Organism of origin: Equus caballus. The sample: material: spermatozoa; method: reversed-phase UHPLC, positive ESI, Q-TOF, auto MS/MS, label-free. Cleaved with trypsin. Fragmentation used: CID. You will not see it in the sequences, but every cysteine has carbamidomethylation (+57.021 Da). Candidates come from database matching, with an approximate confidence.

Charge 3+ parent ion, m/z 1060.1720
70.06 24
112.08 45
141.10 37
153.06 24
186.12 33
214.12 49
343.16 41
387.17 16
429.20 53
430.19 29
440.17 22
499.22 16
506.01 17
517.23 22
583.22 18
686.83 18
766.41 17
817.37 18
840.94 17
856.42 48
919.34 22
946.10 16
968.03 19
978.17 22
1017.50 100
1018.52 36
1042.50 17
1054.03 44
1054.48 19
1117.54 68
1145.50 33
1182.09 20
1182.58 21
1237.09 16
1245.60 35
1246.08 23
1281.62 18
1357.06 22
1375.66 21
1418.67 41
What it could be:
* NVESSTAQQEAPPQPLERPEEAETSPTQK (0.90)
Modifications: none
Chemical formula: C132H212N38O53
Calculated monoisotopic mass: 3177.5062 Da
Precursor mass error: -3.8 ppm
Bond coverage: 10 of 28
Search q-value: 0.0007
Protein's organism: Equus caballus
Residues the ladder does not order: N1-V2, T6-A7, E10-A11, P12-Q14, P15-E17, R18-K29
Peak assignments:
70.06 24 Imm-P
112.08 45 Imm-R-17
141.10 37 n/a
153.06 24 n/a
186.12 33 a2
214.12 49 b2
343.16 41 b3
387.17 16 n/a
429.20 53 TAQQ internal
430.19 29 b4
440.17 22 n/a
499.22 16 b5-18
506.01 17 n/a
517.23 22 b5
583.22 18 n/a
686.83 18 y12(2+)
766.41 17 n/a
817.37 18 b8
840.94 17 n/a
856.42 48 y15(2+)
919.34 22 n/a
946.10 16 n/a
968.03 19 n/a
978.17 22 n/a
1017.50 100 y18(2+)
1018.52 36 n/a
1042.50 17 n/a
1054.03 44 n/a
1054.48 19 p-17(3+)
1117.54 68 y20(2+)
1145.50 33 b11
1182.09 20 n/a
1182.58 21 n/a
1237.09 16 y22-17(2+)
1245.60 35 y22(2+)
1246.08 23 n/a
1281.62 18 n/a
1357.06 22 n/a
1375.66 21 n/a
1418.67 41 y26(2+)